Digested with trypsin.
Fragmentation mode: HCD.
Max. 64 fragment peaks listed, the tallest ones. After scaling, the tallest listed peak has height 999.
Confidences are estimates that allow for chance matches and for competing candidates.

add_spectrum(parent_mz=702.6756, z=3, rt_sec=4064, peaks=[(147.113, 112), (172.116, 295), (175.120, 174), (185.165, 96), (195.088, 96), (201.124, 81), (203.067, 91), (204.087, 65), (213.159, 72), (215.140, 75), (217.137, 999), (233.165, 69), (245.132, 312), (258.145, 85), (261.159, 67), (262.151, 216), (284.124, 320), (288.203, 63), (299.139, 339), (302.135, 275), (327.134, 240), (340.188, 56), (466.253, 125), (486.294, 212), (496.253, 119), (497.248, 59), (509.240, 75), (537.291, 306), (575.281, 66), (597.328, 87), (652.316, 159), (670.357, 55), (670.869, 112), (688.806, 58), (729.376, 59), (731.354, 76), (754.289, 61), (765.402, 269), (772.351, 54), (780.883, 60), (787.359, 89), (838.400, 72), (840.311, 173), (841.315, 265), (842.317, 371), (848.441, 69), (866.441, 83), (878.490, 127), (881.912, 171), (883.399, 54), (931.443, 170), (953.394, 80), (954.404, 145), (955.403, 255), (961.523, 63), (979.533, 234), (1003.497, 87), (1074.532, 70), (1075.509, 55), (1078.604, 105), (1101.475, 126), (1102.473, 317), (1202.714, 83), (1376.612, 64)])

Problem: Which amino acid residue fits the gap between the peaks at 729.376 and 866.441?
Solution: They sit 137.065 apart, and that matches histidine (H) (residue mass 137.059).

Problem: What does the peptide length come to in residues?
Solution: Residues: 18.

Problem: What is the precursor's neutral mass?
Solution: Result 2105.005 Da; calc: (m/z − 1.00728) × 3.

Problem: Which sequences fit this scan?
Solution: MIVSDVMQQAHHDQPLEK
Match probability: 0.99

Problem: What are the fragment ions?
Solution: {"147.113": "y1", "486.294": "y4", "729.376": "y6", "866.441": "y7", "1003.497": "y8", "1074.532": "y9", "731.354": "y12^2", "780.883": "y13^2", "838.400": "y14^2", "881.912": "y15^2", "931.443": "y16^2", "245.132": "b2", "258.145": "y2-H2O", "597.328": "y5-NH3", "217.137": "a2", "284.124": "int(VSD-H2O)", "302.135": "int(VSD)", "340.188": "int(PLE)"}